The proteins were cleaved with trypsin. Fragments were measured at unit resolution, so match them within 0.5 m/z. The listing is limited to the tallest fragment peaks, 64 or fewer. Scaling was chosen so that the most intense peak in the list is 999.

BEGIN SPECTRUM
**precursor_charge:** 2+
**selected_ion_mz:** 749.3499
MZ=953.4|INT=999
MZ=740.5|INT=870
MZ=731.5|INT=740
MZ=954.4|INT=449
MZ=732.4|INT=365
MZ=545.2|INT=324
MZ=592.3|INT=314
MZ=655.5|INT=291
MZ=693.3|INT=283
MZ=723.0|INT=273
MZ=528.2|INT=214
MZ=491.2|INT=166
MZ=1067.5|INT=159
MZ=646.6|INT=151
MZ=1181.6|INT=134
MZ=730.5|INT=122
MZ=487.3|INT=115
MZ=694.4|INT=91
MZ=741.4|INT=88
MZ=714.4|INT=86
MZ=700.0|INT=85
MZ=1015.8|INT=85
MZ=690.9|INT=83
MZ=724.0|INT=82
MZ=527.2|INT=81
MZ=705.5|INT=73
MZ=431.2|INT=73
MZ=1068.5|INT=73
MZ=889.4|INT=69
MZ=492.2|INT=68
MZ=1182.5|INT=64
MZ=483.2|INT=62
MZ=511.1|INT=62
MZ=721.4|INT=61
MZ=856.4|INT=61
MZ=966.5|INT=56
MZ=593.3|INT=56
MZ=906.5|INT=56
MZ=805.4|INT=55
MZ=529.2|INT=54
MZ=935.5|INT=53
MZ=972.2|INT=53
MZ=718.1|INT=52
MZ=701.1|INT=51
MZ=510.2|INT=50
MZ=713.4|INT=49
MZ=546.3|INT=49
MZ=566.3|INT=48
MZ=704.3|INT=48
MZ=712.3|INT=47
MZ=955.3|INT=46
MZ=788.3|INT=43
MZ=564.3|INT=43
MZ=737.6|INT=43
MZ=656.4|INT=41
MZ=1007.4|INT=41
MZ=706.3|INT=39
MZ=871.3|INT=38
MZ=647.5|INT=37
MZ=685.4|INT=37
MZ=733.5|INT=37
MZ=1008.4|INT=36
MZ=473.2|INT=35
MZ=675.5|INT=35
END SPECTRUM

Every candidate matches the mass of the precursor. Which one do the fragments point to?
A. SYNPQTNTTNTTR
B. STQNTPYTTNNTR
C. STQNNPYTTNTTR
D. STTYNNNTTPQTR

Option C.

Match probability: 0.99
Fragment ions: 491.2 = y4 | 592.3 = y5 | 693.3 = y6 | 856.4 = y7 | 953.4 = y8 | 1067.5 = y9 | 1181.6 = y10 | 655.5 = y11++ | 431.2 = b4 | 545.2 = b5 | 805.4 = b7 | 906.5 = b8 | 1007.4 = b9 | 473.2 = y4-H2O | 935.5 = y8-H2O | 527.2 = b5-H2O | 528.2 = b5-NH3 | 788.3 = b7-NH3 | 889.4 = b8-NH3 | 740.5 = precursor-H2O++ | 492.2 = y4 13C | 529.2 = b5-NH3 13C | 546.3 = b5 13C | 593.3 = y5 13C | 694.4 = y6 13C | 954.4 = y8 13C | 1068.5 = y9 13C | 1182.5 = y10 13C